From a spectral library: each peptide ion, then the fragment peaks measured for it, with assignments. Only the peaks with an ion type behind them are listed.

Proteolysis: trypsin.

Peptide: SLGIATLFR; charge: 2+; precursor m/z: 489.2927
173.129=999 <a2>
86.097=512 <imm. L/I>
777.462=409 <y7>
607.356=335 <y5>
201.124=231 <b2>
258.145=210 <b3>
143.118=159 <internal LG-CO>
536.319=106 <y4>
175.119=90 <y1>
120.081=71 <imm. F>
171.113=54 <internal LG>
589.352=37 <y5-H2O>
322.186=33 <y2>
720.442=29 <y6>
305.161=29 <y2-NH3>
435.272=28 <y3>
760.442=23 <y7-NH3>
Reliability: 0.99